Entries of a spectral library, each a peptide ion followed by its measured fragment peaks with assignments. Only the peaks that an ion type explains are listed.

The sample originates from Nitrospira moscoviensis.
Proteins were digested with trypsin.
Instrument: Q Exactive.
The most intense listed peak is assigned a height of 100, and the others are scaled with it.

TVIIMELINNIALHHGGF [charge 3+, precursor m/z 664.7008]
- 173.1289   100% "a_2"
- 185.1291   2% "internal IA"
- 195.0888   3% "internal HG"
- 199.1811   23% "internal II-CO"
- 201.1239   48% "b_2"
- 215.1393   6% "internal EL-CO"
- 217.1373   10% "internal IM-CO"
- 227.1758   17% "internal II"
- 228.1343   3% "internal IN"
- 229.0938   4% "internal NN"
- 233.0961   7% "internal ME-CO"
- 243.1335   4% "internal EL"
- 245.1321   9% "internal IM"
- 261.0909   22% "internal ME"
- 275.1255   8% "internal HH"
- 296.1979   2% "b_3-H2O"
- 314.2084   11% "b_3"
- 322.1895   2% "internal ALH"
- 356.2200   3% "internal ELI"
- 358.2155   3% "internal IIM"
- 374.1752   23% "internal IME"
- 417.1892   15% "y_4"
- 487.2596   13% "internal IIME"
- 554.2484   15% "y_5"
- 667.3336   6% "y_6"
- 738.3704   13% "y_7"
- 851.4547   5% "y_8"
- 965.4920   4% "y_9"
- 1062.5140   2% "y_10-NH3"
- 1079.5402   12% "y_10"
- 1192.6212   6% "y_11"
- 1305.6997   2% "y_12"
- 1306.7129   3% "y_12 isotope"
- 1434.7494   2% "y_13"
Certainty: almost certain, 99%